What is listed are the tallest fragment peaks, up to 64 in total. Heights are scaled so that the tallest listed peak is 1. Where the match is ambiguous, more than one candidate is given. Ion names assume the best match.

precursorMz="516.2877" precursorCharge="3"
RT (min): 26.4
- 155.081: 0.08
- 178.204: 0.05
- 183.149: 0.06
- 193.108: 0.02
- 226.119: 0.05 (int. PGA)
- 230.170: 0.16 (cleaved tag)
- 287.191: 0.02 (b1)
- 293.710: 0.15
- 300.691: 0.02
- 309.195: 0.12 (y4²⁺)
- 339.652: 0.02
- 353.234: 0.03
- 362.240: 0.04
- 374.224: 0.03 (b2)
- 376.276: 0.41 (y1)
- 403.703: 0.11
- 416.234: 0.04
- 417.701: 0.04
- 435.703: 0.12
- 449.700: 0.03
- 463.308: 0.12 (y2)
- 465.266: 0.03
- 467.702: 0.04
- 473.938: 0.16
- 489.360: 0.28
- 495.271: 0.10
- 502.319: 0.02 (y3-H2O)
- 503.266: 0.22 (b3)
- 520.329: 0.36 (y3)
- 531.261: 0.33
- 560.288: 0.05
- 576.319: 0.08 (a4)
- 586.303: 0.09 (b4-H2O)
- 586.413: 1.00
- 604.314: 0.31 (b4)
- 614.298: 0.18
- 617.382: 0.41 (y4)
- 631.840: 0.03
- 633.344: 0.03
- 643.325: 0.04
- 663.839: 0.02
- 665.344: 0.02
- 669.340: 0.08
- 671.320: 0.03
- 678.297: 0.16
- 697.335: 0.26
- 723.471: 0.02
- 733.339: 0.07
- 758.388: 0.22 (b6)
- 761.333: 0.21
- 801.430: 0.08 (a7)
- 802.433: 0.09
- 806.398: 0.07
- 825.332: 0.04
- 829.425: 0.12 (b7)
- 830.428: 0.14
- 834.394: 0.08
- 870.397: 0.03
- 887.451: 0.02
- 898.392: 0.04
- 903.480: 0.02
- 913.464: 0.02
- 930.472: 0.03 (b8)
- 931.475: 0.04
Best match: [TMT6plex]-GSETPGATPGSK[TMT6plex] (99%)
Mods: a TMT 6/10/11-plex tag on the N-terminus and a TMT 6/10/11-plex tag on K12
Chemical formula: C60[13C]8H113N15[15N]2O23
Theoretical neutral mass: 1545.8404 Da
Share of listed intensity explained: 39%
Bonds covered: 10 of 11
Protein match: Splicing factor 3B subunit 1 (Sf3b1, Q99NB9)
Location: 241-252
Order not shown by the fragments: P5-G6
Likely co-fragmented peptide: [TMT6plex]-GEDM[Oxidation]M[Oxidation]HPLK[TMT6plex]/3 at m/z 516.60, with b2 416.23, y2 489.36, b3 531.26, y3 586.41, b4 678.30, y4 723.47, b5 825.33

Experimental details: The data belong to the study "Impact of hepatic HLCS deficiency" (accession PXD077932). Material from Mus musculus was analysed. Sample conditions: run type: fraction series; material: liver; genotype: Hlcs floxed; time: 24 h fasted; tmt mix: eGFP-injected control and iCre-injected Hlcs liver knockout; fraction: 17. Enzyme used for proteolysis: trypsin. The spectra come from Orbitrap Fusion Lumos, and fragmentation was by HCD.